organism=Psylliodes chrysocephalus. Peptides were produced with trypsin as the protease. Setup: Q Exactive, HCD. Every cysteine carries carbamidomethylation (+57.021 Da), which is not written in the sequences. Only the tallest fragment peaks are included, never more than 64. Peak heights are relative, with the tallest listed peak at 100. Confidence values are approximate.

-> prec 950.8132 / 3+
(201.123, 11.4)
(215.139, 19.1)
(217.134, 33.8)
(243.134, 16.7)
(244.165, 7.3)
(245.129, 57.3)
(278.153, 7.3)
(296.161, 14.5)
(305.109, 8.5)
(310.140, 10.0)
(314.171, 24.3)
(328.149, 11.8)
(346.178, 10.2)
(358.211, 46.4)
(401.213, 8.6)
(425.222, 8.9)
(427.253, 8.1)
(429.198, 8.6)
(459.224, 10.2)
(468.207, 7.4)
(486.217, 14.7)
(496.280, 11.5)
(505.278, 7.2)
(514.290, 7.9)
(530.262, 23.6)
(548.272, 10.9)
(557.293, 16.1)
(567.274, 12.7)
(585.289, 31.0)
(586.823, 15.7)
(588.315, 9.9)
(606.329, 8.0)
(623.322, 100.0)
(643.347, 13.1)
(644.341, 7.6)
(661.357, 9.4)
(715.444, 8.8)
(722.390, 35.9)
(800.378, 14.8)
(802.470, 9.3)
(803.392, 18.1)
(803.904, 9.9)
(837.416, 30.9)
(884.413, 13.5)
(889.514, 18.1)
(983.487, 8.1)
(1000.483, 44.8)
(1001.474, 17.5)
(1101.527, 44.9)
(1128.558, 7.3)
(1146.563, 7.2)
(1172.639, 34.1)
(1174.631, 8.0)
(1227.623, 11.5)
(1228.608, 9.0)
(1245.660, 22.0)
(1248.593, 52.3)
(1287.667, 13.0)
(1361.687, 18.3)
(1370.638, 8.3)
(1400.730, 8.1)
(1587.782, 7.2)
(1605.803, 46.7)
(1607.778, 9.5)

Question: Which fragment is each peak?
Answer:
y2 278.153
y3 425.222
y5 623.322
y6 722.390
y7 837.416
y8 1000.483
y9 1101.527
y10 1248.593
y11 1361.687
y13 1605.803
b2 243.134
b3 314.171
b4 427.253
b5 514.290
b6 661.357
b11 1146.563
y13-H2O 1587.782
b3-H2O 296.161
b5-H2O 496.280
b6-H2O 643.347
b11-H2O 1128.558
b12-H2O 1227.623
a2 215.139
int. LS 201.123
int. FP-CO 217.134
int. FP 245.129
int. PTE-H2O 310.140
int. PTE 328.149
int. FPT 346.178
int. PFL 358.211
int. PTET 429.198
int. PTETG 486.217
int. PFLF 505.278
int. PTETGV 585.289
int. PFLFT 606.329

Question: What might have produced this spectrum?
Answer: {"EIALSFPTETGVPFLFTYDVPTFMK": "near certain, 99%"}

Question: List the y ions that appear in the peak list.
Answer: y2, y3, y5, y6, y7, y8, y9, y10, y11 and y13.

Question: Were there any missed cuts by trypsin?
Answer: No missed cleavages.

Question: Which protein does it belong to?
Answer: Vitellogenin (PSYICH_LOCUS4678, A0A9P0GB72), residues 928 to 952.

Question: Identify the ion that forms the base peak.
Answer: m/z 623.322: y5, the last 5 residues (PTFMK), charge 1+.